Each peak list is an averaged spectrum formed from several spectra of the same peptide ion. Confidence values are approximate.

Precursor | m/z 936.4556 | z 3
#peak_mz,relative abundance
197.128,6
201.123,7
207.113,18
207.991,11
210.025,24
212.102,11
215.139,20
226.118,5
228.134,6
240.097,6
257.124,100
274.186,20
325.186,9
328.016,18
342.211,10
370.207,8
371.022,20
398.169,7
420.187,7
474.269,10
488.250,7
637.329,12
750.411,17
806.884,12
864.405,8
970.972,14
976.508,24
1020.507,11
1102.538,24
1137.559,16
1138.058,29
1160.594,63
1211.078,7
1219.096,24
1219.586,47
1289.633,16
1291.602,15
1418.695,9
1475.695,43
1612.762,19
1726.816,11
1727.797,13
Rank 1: GQAIYAYVTLN(deam)HGEEPSPELYAEVR
Certainty: 99%
Modified residues: deamidation on N11 | Residues the ladder does not order: G1-A3, Y7-L10, P16-S17, P18-E19, A22-E23, V24-R25
Ion assignments: 274.186 -> y2, 474.269 -> y4, 637.329 -> y5, 750.411 -> y6, 976.508 -> y8, 1160.594 -> y10, 1289.633 -> y11, 1418.695 -> y12, 1475.695 -> y13, 1612.762 -> y14, 806.884 -> y14 2+, 1727.797 -> y15, 864.405 -> y15 2+, 1102.538 -> y19 2+, 1138.058 -> y20 2+, 1219.586 -> y21 2+, 257.124 -> b3, 370.207 -> b4, 1211.078 -> y21-NH3 2+, 240.097 -> b3-NH3, 1726.816 -> b16-H2O, 342.211 -> a4, 197.128 -> TL-H2O internal, 201.123 -> VT internal, 215.139 -> TL internal, 398.169 -> YAY internal

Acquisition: The sample under study is from Escherichia coli. Peptide fragmentation: HCD.